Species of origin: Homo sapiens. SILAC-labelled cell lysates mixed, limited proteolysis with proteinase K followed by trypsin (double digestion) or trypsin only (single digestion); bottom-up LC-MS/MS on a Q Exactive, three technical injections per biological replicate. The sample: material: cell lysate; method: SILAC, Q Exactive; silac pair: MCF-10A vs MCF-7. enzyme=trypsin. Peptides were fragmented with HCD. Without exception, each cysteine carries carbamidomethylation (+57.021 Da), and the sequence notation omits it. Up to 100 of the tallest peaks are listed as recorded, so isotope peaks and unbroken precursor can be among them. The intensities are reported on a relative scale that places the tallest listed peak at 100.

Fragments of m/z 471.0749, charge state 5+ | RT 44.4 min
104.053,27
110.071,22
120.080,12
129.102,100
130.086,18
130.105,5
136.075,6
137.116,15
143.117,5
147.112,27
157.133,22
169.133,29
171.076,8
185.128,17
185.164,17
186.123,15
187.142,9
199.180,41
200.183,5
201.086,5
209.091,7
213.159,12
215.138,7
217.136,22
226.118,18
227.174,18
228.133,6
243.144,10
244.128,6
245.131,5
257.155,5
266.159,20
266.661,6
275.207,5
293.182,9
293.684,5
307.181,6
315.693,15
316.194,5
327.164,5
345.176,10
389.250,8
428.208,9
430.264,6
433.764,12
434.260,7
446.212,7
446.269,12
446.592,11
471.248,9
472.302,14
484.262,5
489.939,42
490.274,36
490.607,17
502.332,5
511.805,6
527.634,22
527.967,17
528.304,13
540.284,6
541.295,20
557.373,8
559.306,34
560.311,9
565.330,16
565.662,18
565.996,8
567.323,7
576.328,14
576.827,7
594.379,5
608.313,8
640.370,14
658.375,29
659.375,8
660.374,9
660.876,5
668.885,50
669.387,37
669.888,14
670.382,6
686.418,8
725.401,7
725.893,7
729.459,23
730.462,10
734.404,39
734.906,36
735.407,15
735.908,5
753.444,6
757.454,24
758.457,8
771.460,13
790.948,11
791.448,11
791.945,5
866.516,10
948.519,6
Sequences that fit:
- TDKTLVLLMGKEGVHGGLINKK: confident, 99%
PTMs: none
Mass error: -1.1 ppm
Share of listed intensity explained: 75%
Bond coverage: 15 of 21
Species: Homo sapiens
Measured neutral mass: 2350.338 Da
Order taken from the database: T1-K3, T4-L5, G13-V14, G16-L18
Peak identities: immonium M at 104.053, immonium H at 110.071, y1-H2O at 129.102, y1-NH3 at 130.086, y1-H2O isotope at 130.105, y1 at 147.112, LV-CO internal at 185.164, GK internal at 186.123, TL-CO internal at 187.142, LL-CO internal at 199.180, LL-CO internal isotope at 200.183, LV internal at 213.159, TL internal at 215.138, LM-CO internal at 217.136, LL internal at 227.174, IN internal at 228.133, NK internal at 243.144, DK internal at 244.128, LM internal at 245.131, y2 at 275.207, b3-H2O at 327.164, b3 at 345.176, y3 at 389.250, b4-H2O at 428.208, y8^2+ at 433.764, y14^3+ at 489.939, y14^3+ isotope at 490.274, y14^3+ 2nd isotope at 490.607, y4 at 502.332, y10^2+ at 511.805, y15^3+ at 527.634, y15^3+ isotope at 527.967, y15^3+ 2nd isotope at 528.304, b5-H2O at 541.295, b5 at 559.306, b5 isotope at 560.311, y16^3+ at 565.330, y16^3+ isotope at 565.662, y16^3+ 2nd isotope at 565.996, y11-H2O^2+ at 567.323, y11^2+ at 576.328, y11^2+ isotope at 576.827, y12^2+ at 640.370, b6 at 658.375, b6 isotope at 659.375, y13-NH3^2+ at 660.374, y13-NH3^2+ isotope at 660.876, y13^2+ at 668.885, y13^2+ isotope at 669.387, y13^2+ 2nd isotope at 669.888, y14-H2O^2+ at 725.401, y14-NH3^2+ at 725.893, y7 at 729.459, y7 isotope at 730.462, y14^2+ at 734.404, y14^2+ isotope at 734.906, y14^2+ 2nd isotope at 735.407, y14^2+ 3rd isotope at 735.908, b7-H2O at 753.444, b7 at 771.460, y15^2+ at 790.948, y15^2+ isotope at 791.448, y15^2+ 2nd isotope at 791.945, y8 at 866.516